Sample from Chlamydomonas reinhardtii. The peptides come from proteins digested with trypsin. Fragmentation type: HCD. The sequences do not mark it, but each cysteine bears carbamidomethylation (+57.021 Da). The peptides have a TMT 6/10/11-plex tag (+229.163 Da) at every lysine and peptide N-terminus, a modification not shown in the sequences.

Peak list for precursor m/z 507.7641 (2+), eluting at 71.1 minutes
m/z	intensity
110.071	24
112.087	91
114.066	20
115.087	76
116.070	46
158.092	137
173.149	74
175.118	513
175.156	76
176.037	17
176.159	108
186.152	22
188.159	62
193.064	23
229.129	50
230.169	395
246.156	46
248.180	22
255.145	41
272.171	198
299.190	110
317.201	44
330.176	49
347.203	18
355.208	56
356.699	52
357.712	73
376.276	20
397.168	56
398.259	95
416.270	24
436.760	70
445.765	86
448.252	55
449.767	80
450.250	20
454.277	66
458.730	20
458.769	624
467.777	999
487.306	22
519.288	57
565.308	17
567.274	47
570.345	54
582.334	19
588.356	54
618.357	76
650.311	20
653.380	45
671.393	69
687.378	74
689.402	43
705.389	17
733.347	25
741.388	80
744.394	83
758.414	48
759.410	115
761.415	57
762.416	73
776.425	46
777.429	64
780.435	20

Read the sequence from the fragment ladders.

The precursor ion (m/z 507.7641, charge 2+) has a neutral mass of 1013.514 Da.

Stepping through the y ions from the C-terminus, beginning from water plus a proton (19.018):
y1 175.118: +156.100 = R
y2 246.156: +71.038 = A
y3 347.203: +101.047 = T
y4 448.252: +101.049 = T
y5 519.288: +71.036 = A
y6 618.357: +99.069 = V
From the last y ion to the intact peptide (MH+): 396.16 = S(+79.97) with the terminal +229.16

Take a proton (1.007) as the start and read the b series from the N-terminus:
b1 397.168: +396.161 = S(+79.97) with the terminal +229.16
b3 567.274: +170.106 = a gap that may be A + V, or G + L/I (this step gives no order)

For the matched peptide, S[+79.9663]VATTAR, the calculated mass is 1013.511 Da.

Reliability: very strong
Peak labels: 112.087 [R-NH3 immonium], 158.092 [y1-NH3], 175.118 [y1], 229.129 [y2-NH3], 230.169 [whole tag], 246.156 [y2], 330.176 [y3-NH3], 347.203 [y3], 397.168 [b1], 398.259 [b2-H3PO4], 448.252 [y4], 458.769 [precursor-H3PO4^2], 519.288 [y5], 567.274 [b3], 570.345 [b4-H3PO4], 618.357 [y6], 650.311 [b4-H2O], 671.393 [b5-H3PO4]